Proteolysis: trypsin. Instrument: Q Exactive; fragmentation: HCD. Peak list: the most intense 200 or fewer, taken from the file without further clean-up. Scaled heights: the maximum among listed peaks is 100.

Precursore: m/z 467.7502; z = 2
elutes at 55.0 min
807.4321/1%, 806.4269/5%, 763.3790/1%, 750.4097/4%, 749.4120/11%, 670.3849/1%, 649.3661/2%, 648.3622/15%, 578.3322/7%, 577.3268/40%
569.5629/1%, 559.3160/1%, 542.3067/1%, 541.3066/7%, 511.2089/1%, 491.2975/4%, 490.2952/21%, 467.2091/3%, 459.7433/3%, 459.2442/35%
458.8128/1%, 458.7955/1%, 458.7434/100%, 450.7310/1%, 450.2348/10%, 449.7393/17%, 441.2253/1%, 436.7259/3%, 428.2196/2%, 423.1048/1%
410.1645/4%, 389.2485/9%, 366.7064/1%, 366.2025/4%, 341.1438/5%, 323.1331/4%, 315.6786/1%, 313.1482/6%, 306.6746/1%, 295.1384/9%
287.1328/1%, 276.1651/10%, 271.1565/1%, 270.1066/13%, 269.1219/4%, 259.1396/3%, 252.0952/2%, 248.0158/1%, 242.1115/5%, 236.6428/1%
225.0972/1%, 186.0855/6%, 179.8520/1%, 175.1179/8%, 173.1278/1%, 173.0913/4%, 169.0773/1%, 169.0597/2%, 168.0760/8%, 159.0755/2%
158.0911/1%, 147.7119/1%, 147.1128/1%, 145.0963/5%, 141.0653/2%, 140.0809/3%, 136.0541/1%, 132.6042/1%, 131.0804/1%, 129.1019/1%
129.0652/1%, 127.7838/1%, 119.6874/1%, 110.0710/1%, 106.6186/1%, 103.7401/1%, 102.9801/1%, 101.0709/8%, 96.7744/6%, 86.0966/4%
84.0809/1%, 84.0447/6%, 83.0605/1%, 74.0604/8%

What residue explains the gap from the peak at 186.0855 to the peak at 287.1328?
Between the peaks lies a gap of 101.0473, matching threonine (T), for which the residue mass is 101.0477.

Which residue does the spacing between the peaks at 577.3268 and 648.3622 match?
With a residue mass of 71.0371, alanine (A) matches the gap of 71.0354.

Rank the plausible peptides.
- QGTASTLTR	99%

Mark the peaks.
175.1179 [y1], 276.1651 [y2], 389.2485 [y3], 490.2952 [y4], 577.3268 [y5], 648.3622 [y6], 749.4120 [y7], 806.4269 [y8], 186.0855 [b2], 287.1328 [b3], 236.6428 [y4-18(2+)], 559.3160 [y5-18], 315.6786 [y6-18(2+)], 366.2025 [y7-18(2+)], 168.0760 [b2-18], 169.0597 [b2-17], 269.1219 [b3-18], 270.1066 [b3-17], 341.1438 [b4-17], 101.0709 [a1], 158.0911 [a2], 259.1396 [a3], 458.7434 [precursor-18(2+)], 131.0804 [internal GT-28], 141.0653 [internal GT-18], 145.0963 [internal TA-28], 159.0755 [internal GT], 173.0913 [internal TA], 74.0604 [imm. T], 84.0447 [imm. Q-17], 86.0966 [imm. L/I], 169.0773 [b2-18 M+1], 366.7064 [y7-18(2+) M+1], 459.2442 [precursor-18(2+) M+1], 459.7433 [precursor-18(2+) M+2], 491.2975 [y4 M+1], 578.3322 [y5 M+1], 649.3661 [y6 M+1], 750.4097 [y7 M+1], 807.4321 [y8 M+1]